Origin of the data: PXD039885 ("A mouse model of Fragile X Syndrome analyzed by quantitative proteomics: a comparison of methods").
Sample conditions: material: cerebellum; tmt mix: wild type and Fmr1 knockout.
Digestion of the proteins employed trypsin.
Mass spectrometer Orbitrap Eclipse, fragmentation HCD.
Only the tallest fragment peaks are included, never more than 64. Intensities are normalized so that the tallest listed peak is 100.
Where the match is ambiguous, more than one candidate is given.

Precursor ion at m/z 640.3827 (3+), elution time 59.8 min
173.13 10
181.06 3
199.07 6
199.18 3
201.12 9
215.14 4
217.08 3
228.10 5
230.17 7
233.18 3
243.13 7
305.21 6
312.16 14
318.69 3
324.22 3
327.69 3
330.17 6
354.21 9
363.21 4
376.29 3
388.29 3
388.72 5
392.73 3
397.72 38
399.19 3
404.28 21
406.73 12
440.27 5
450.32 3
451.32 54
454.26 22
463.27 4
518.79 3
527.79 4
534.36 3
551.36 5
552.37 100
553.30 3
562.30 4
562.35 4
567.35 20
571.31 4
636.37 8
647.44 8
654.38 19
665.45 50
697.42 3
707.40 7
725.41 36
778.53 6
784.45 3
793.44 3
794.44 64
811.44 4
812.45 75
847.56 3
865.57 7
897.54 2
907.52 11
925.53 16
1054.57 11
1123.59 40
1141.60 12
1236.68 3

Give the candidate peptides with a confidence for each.
(+304.21)-VYSASLESLLTK(+304.21), very high

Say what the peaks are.
y1: 451.32
y2: 552.37
y3: 665.45
y4: 778.53
y5: 865.57
b1: 404.28
b2: 567.35
b3: 654.38
b4: 725.41
b5: 812.45
b6: 925.53
b7: 1054.57
b8: 1141.60
y2-18: 534.36
y3-18: 647.44
y3-18^2: 324.22
y5-18: 847.56
b3-18: 636.37
b4-18: 707.40
b5-18: 794.44
b6-18: 907.52
b8-18: 1123.59
b9-18: 1236.68
a1: 376.29
a4: 697.42
a5: 784.45
a6: 897.54
internal-SL-28: 173.13
internal-ES-18: 199.07
internal-SL: 201.12
internal-LT: 215.14
internal-ES: 217.08
internal-LE: 243.13
internal-SLE-18: 312.16
internal-SLE: 330.17
tag ion: 305.21

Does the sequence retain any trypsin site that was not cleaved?
There are none.